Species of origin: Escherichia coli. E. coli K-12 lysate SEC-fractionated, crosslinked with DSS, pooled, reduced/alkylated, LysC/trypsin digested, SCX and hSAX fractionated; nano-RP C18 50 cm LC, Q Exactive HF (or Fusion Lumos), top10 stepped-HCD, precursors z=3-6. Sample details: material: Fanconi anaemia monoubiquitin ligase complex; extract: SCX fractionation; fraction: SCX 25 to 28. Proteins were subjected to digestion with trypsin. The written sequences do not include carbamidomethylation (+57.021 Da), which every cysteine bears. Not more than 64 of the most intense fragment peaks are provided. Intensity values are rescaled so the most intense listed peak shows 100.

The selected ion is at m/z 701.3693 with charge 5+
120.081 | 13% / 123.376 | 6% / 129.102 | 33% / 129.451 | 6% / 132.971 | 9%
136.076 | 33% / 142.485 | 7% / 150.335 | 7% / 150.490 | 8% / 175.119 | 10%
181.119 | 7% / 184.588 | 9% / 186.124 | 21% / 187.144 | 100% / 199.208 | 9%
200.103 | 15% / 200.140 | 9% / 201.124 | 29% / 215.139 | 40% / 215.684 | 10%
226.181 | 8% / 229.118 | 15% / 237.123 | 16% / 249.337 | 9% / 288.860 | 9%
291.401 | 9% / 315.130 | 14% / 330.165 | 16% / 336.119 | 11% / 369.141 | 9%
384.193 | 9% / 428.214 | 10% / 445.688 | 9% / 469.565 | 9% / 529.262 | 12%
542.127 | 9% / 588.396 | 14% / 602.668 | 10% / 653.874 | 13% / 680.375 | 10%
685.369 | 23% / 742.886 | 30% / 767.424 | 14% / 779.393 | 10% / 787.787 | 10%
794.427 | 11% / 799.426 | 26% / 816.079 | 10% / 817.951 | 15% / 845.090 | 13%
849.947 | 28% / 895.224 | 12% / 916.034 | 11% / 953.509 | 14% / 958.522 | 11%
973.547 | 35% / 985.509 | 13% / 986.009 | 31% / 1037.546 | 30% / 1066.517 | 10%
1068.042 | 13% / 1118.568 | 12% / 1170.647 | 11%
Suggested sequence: TLAQDILGKTEVTYGDVTLDFGKPFEKLTM(+15.99)R [good]
Molecular formula: C157H252N38O50S
Precursor error: +1.0 ppm
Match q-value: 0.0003
Species: Escherichia coli
Neutral mass: 3501.810 Da
Order not fixed by the main ion series: T1-L2, A3-D5, I6-E11, V12-Y14, G15-V17, F21-K23, P24-M30
Assignments: 120.081 = imm(F) | 136.076 = imm(Y) | 175.119 = y1 | 186.124 = int. GK | 187.144 = a2 | 200.103 = int. AQ | 201.124 = int. VT | 215.139 = b2 | 229.118 = int. DI | 315.130 = int. AQD | 330.165 = int. TEV | 336.119 = int. YGD | 428.214 = int. LAQD | 529.262 = b5 | 685.369 = y11²⁺ | 742.886 = y12²⁺ | 767.424 = y13-CH4SO²⁺ | 799.426 = y13²⁺ | 817.951 = y14-CH4SO²⁺ | 849.947 = y14²⁺ | 953.509 = y17-CH4SO²⁺ | 973.547 = y8-CH4SO | 985.509 = y17²⁺ | 1037.546 = y8 | 1170.647 = b11